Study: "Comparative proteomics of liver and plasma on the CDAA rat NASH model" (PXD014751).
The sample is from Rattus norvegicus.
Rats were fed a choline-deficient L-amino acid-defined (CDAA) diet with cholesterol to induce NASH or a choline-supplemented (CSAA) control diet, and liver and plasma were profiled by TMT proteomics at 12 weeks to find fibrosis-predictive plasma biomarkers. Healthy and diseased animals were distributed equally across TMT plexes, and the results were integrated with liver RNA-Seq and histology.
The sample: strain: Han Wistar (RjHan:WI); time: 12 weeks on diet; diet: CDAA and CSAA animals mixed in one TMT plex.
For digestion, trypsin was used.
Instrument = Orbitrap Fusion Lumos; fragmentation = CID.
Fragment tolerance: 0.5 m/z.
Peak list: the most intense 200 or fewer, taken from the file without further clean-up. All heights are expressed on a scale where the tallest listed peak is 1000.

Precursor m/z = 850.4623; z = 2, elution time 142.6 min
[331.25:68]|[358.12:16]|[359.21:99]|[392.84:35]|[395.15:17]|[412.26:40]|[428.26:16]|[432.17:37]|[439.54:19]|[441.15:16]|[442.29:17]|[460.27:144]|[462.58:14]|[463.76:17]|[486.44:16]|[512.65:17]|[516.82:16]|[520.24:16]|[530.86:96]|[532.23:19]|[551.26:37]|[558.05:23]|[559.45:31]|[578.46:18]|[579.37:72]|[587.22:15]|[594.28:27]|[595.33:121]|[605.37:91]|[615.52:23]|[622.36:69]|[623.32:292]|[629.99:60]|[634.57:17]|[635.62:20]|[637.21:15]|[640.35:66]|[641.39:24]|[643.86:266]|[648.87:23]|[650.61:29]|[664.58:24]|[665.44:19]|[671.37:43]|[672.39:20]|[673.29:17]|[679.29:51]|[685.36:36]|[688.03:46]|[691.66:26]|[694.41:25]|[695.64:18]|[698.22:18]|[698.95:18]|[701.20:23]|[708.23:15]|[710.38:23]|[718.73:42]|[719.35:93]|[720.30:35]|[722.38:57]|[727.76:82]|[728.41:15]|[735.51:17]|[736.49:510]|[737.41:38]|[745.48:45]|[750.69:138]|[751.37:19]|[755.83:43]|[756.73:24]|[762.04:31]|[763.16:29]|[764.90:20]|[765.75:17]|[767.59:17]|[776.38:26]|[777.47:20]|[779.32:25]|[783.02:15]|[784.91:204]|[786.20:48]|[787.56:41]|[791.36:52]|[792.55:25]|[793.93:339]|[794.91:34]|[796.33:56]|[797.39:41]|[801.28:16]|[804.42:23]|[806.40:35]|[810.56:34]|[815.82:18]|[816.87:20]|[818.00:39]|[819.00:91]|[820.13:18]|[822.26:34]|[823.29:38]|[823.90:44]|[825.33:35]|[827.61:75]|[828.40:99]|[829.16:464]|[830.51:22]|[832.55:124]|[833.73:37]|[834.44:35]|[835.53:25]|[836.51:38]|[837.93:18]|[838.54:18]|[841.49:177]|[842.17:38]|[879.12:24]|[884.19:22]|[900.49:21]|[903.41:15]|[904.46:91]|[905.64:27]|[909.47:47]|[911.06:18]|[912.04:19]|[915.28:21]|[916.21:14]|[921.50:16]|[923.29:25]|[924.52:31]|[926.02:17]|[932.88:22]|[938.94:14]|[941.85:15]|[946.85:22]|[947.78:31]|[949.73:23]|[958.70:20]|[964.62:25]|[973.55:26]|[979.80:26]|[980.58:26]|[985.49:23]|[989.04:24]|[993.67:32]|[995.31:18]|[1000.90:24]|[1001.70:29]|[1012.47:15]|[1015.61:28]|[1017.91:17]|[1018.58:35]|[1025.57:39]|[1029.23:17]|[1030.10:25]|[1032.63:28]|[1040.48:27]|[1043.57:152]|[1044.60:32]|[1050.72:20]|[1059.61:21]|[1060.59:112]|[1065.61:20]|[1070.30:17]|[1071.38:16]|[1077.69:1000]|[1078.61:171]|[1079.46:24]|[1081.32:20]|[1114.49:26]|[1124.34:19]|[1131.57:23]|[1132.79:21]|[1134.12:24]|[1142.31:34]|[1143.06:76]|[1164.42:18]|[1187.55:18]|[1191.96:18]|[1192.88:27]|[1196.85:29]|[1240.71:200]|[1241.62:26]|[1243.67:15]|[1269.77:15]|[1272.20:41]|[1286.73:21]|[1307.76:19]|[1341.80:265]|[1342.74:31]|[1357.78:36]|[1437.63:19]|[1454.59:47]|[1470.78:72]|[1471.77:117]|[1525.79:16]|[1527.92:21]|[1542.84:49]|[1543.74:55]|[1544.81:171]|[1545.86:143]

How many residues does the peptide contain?
13 residues.

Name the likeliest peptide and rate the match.
[TMT6plex]-ETYPALRPEANPL (prob. 99%)

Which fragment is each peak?
y6 640.35, y8 +LR 909.47, y10 +PA 1077.69, y11 +Y 1240.71, y12 +T 1341.80, b1 +[TMT6plex]-E 359.21, b2 +T 460.27, b3 +Y 623.32, b5 +PA 791.36, b6 +L 904.46, b7 +R 1060.59, b9 +PE 1286.73, b9^2 643.86, b10 +A 1357.78, b11 +N 1471.77, b11^2 736.49, b12^2 +P 784.91, y6-H2O 622.36, y10-H2O 1059.61, b3-H2O 605.37, b7-NH3 1043.57, a1 331.25, a2 432.17, a3 595.33, parent-H2O^2 841.49, y6 isotope 641.39, b5 isotope 792.55, b6 isotope 905.64, b7-NH3 isotope 1044.60, y10 isotope 1078.61, y11 isotope 1241.62, y12 isotope 1342.74

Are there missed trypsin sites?
Zero missed sites.